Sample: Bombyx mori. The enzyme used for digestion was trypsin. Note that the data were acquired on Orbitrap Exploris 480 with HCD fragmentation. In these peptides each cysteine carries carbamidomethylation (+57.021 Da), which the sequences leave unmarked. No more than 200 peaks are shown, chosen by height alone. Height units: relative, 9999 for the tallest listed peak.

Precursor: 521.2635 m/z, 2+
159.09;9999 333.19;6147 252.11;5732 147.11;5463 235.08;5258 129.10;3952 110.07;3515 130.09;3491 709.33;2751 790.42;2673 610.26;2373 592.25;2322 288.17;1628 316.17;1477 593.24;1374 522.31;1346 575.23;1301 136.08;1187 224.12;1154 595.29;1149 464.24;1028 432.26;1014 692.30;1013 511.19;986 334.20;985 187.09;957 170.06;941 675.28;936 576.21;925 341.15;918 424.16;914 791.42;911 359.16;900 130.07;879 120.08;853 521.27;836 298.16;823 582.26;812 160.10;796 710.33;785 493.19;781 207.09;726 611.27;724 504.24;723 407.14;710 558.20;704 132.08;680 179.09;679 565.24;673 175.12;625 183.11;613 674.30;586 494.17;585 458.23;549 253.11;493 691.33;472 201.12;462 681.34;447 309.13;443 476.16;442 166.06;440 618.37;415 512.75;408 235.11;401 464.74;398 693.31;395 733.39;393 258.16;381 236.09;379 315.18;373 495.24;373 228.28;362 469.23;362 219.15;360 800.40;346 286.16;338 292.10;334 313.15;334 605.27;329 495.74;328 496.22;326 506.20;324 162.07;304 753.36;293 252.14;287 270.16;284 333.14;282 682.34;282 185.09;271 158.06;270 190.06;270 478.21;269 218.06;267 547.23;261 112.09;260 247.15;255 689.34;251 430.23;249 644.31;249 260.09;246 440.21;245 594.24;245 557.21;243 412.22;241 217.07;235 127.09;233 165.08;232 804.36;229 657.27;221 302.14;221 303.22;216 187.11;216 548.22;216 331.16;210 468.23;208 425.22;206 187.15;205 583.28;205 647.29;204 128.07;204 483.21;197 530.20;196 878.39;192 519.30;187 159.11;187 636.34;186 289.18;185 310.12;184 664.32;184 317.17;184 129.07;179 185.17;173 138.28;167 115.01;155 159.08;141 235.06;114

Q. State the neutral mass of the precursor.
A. 1040.512 Da, i.e. (m/z − 1.00728) × 2.

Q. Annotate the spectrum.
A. 147.11 [y1], 333.19 [y2], 432.26 [y3], 618.37 [y5], 733.39 [y6], 790.42 [y7], 464.24 [y8++], 252.11 [b2], 309.13 [b3], 424.16 [b4], 511.19 [b5], 610.26 [b6], 709.33 [b7], 129.10 [y1-H2O], 130.09 [y1-NH3], 315.18 [y2-H2O], 316.17 [y2-NH3], 235.08 [b2-NH3], 292.10 [b3-NH3], 407.14 [b4-NH3], 493.19 [b5-H2O], 494.17 [b5-NH3], 592.25 [b6-H2O], 691.33 [b7-H2O], 692.30 [b7-NH3], 878.39 [b8-NH3], 224.12 [a2], 582.26 [a6], 681.34 [a7], 512.75 [parent-NH3++], 187.11 [internal-SV], 258.16 [internal-VW-CO], 260.09 [internal-GDS], 286.16 [internal-VW], 302.14 [internal-DSV], 310.12 [internal-HGD], 359.16 [internal-GDSV], 110.07 [imm. H], 159.09 [imm. W], 160.10 [imm. W isotope], 236.09 [b2-NH3 isotope], 253.11 [b2 isotope], 317.17 [y2-NH3 isotope], 334.20 [y2 isotope], 464.74 [y8++ isotope], 611.27 [b6 isotope], 682.34 [a7 isotope], 693.31 [b7-NH3 isotope], 710.33 [b7 isotope], 791.42 [y7 isotope]

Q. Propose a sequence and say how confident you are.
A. NHGDSVVWK - secure

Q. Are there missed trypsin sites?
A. None were missed.